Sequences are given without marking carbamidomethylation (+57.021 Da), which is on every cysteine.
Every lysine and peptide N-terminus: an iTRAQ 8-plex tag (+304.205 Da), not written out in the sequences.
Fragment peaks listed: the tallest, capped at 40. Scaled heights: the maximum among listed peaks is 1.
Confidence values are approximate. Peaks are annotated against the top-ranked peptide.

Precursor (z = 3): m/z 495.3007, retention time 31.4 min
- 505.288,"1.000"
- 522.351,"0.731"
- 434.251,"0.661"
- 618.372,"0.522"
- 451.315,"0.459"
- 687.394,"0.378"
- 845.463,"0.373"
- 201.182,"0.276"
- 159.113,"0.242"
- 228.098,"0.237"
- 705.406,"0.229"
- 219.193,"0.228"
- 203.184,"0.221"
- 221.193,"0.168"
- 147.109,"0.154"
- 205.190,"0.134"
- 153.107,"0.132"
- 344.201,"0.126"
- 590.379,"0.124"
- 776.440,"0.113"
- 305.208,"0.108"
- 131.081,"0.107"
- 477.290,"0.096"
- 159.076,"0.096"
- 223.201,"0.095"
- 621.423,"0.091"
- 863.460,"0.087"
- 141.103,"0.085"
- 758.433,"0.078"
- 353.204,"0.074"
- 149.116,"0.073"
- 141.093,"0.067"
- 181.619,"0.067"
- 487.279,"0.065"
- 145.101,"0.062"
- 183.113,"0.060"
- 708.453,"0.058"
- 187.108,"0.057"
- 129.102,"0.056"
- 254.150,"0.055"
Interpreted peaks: 131.08 = internal SA-CO, 159.08 = internal SA, 159.11 = internal SV-CO, 187.11 = internal SV, 305.21 = intact tag, 434.25 = b(1), 451.32 = y(1), 477.29 = a(2), 487.28 = b(2)-H2O, 505.29 = b(2), 522.35 = y(2), 590.38 = a(3), 618.37 = b(3), 621.42 = y(3), 687.39 = b(4)-H2O, 705.41 = b(4), 708.45 = y(4), 758.43 = b(5)-H2O, 776.44 = b(5), 845.46 = b(6)-H2O
Possible identities: {"EALSASVAK": "99%"}
Mods: only the fixed ones
Calculated mass: 1482.8867 Da
Precursor neutral mass: 1482.880 Da
Order not fixed by the main ion series: none

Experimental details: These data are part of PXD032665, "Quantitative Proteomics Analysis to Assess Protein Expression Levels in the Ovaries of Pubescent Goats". The sample derives from Capra hircus. The sample: strain: Anhui white goat; material: ovary; itraq mix: prepubertal and pubertal ovaries. The protein sample was treated with trypsin for digestion. Acquisition instrument: Q Exactive HF.